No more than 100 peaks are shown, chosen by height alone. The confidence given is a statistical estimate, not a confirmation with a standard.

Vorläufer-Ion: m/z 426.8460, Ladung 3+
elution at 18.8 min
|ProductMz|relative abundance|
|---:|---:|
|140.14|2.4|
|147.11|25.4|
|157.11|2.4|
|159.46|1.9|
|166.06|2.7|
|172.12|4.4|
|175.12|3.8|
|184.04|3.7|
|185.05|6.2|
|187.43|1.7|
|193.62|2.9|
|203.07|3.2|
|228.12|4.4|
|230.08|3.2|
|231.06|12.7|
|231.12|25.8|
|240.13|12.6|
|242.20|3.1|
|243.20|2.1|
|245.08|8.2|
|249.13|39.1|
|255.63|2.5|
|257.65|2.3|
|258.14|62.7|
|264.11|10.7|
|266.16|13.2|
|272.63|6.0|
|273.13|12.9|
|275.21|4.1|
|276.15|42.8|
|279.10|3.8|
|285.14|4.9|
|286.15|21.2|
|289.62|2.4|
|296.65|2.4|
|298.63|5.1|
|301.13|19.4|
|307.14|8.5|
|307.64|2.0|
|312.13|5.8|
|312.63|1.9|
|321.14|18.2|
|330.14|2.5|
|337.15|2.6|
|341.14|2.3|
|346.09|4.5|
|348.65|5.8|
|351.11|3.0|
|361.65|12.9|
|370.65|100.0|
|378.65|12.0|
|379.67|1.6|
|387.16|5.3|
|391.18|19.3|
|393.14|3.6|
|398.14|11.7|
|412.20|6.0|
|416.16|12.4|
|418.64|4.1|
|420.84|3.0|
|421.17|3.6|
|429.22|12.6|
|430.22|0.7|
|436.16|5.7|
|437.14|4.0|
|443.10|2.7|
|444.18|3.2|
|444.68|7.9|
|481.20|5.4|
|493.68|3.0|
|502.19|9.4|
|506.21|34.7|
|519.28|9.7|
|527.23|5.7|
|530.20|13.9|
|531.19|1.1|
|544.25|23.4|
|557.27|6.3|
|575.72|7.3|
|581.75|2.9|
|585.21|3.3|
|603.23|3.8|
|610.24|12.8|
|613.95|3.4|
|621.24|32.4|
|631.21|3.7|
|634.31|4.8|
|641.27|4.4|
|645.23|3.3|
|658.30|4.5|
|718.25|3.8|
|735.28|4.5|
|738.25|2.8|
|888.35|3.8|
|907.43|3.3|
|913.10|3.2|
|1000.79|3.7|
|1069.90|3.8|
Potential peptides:
#1 KHYDNDDDEK, very high
PTMs: none
Precursor mass error: +0.1 ppm
Intensity explained: 59%
Backbone bonds with an ion: 9 of 9
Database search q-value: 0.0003
Residues the ladder does not order: none
Peak assignments:
147.11: y1
203.07: internal-DD-CO
230.08: internal-DN
231.06: internal-DD
245.08: internal-DE
249.13: b2-NH3
258.14: y2-H2O
264.11: b4-NH3 2+
266.16: b2
272.63: b4 2+
273.13: internal-HY-CO
276.15: y2
279.10: internal-YD
301.13: internal-HY
321.14: b5-NH3 2+
346.09: internal-DDD
378.65: b6-NH3 2+
387.16: b6 2+
391.18: y3
393.14: internal-YDN
412.20: b3-NH3
416.16: internal-HYD
420.84: prec-H2O 3+
421.17: prec-NH3 3+
429.22: b3
436.16: b7-NH3 2+
444.68: b7 2+
493.68: b8-NH3 2+
502.19: b8 2+
506.21: y4
527.23: b4-NH3
530.20: internal-HYDN
544.25: b4
575.72: y9 2+
603.23: y5-H2O
621.24: y5
641.27: b5-NH3
658.30: b5
718.25: y6-NH3
735.28: y6
888.35: b7

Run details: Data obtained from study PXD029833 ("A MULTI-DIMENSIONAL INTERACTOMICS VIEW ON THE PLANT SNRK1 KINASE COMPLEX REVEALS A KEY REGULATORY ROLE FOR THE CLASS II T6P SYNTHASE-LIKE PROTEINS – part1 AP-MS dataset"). The origin of the sample is Arabidopsis thaliana. Cleaved with trypsin.